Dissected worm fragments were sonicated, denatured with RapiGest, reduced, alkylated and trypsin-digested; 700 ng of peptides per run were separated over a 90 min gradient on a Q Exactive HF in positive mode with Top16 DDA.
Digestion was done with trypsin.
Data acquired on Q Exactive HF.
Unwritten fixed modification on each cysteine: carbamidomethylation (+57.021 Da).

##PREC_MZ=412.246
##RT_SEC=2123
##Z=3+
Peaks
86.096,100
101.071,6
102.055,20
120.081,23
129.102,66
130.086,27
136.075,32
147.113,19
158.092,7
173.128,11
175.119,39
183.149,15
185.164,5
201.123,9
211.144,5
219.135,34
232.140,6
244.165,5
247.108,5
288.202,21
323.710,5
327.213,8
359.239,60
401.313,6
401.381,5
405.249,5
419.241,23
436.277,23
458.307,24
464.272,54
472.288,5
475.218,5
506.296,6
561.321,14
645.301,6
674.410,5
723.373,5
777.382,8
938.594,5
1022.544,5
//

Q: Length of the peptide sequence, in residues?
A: It has 11 residues.

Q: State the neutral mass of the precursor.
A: A neutral mass of 1233.716 Da follows from (m/z − 1.00728) × 3.

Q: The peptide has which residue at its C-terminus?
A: Lysine (K).

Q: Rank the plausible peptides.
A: {"RLGHPLTLAEK": "99%"}

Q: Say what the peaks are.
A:
86.096 → immonium L/I
102.055 → immonium E
129.102 → y1-H2O
130.086 → y1-NH3
147.113 → y1
327.213 → b3
436.277 → a4
464.272 → b4
561.321 → b5
674.410 → b6

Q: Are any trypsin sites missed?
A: No cut occurred after R1, so the count is 1.

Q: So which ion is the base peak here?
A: What appears at m/z 86.096 is immonium L/I, namely the immonium ion of leucine or isoleucine.

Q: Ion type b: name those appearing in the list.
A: b3, b4, b5 and b6.

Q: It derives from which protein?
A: Aconitate hydratase, mitochondrial (A0A3Q0KGR3), residues 51 to 61.